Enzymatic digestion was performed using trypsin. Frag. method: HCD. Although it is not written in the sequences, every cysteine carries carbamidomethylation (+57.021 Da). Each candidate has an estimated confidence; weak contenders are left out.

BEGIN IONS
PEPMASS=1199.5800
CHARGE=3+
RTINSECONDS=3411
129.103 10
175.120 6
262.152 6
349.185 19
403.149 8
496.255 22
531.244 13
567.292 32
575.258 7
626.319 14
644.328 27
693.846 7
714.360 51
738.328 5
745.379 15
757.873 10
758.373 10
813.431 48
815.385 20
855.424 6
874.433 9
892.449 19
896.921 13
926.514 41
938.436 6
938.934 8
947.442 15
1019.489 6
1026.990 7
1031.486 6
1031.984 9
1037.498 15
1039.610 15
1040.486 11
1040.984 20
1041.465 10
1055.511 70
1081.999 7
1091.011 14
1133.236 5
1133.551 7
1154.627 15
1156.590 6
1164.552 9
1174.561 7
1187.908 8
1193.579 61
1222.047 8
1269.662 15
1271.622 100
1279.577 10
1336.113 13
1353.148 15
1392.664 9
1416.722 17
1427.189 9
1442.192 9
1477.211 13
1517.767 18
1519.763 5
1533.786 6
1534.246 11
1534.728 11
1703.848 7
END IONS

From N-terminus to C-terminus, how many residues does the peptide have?
30 residues in total.

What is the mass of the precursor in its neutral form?
It is 3595.718 Da, since (m/z − 1.00728) × 3 gives that value.

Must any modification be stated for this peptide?
No.

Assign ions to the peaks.
y1 at 175.120; y2 at 262.152; y3 at 349.185; y4 at 496.255; y5 at 567.292; y6 at 714.360; y7 at 813.431; y8 at 926.514; y9 at 1039.610; y10 at 1154.627; y11 at 1269.662; y12 at 1416.722; y13 at 1517.767; y14 at 1703.848; y19²⁺ at 1174.561; y21²⁺ at 1271.622; y22²⁺ at 1353.148; y24²⁺ at 1477.211; b4 at 403.149; b5 at 531.244; b6 at 644.328; b7 at 745.379; b8 at 892.449; b9 at 1055.511; b12²⁺ at 693.846; b13²⁺ at 757.873; b14²⁺ at 815.385; b15²⁺ at 896.921; b16²⁺ at 947.442; b17²⁺ at 1040.486; b18²⁺ at 1091.011; b19²⁺ at 1164.552; b20²⁺ at 1222.047; b21²⁺ at 1279.577; b22²⁺ at 1336.113; b23²⁺ at 1392.664; b24²⁺ at 1442.192; b6-H2O at 626.319; b8-H2O at 874.433; b9-H2O at 1037.498; b16-H2O²⁺ at 938.436; b16-NH3²⁺ at 938.934; b17-H2O²⁺ at 1031.486; b18-H2O²⁺ at 1081.999; p-H2O³⁺ at 1193.579; int(PPHQD) at 575.258; int(PPHQDY) at 738.328; b13²⁺ iso1 at 758.373; b17-H2O²⁺ iso1 at 1031.984; b17²⁺ iso1 at 1040.984

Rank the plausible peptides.
1. EASDKLTFYPPHQDYTWTFDDIIVFAFSSR	0.99

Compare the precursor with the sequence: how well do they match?
The calculated m/z is 1199.5718, so the error is +6.8 ppm.